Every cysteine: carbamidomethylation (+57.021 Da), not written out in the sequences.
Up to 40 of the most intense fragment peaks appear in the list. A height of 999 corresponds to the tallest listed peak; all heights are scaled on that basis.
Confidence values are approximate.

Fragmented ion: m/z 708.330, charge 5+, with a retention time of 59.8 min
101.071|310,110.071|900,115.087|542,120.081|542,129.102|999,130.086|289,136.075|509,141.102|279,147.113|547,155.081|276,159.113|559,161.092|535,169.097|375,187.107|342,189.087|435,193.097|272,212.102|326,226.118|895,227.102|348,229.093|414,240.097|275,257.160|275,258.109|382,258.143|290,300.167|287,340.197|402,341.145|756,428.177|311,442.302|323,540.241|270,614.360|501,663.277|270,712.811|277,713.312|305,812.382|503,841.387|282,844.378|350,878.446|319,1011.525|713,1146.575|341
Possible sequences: {"TSSVSN(deam)PQDSVGSPCSRVGEEEHVYSFPNKQK": 0.30, "TSSVSNPQ(deam)DSVGSPCSRVGEEEHVYSFPNKQK": 0.20, "TSSVSNPQDSVGSPCSRVGEEEHVYSFPNKQK via the M+1 peak": 0.10, "anything else": 0.40}
Observed mass: 3536.614 Da
Annotated peaks, taking the likeliest candidate: imm(Q) 101.071, imm(H) 110.071, imm(F) 120.081, y1-H2O 129.102, y1-NH3 130.086, imm(Y) 136.075, y1 147.113, a2 161.092, b2 189.087, y2-H2O 257.160, b3-H2O 258.109, y2-NH3 258.143, internal-PNK 340.197, internal-N(deam)PQ 341.145, internal-SN(deam)PQ 428.177, y5 614.360, y21 3+ 812.382, y8 1011.525

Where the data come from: Species: Homo sapiens. Sample details: material: peripheral blood mononuclear cells; treatment: inflammatory stimulation; extract: cytoplasmic protein fraction; method: Q Exactive, shotgun LC-MS/MS. Proteins were cut into peptides with trypsin. The peptide ions were fragmented by HCD.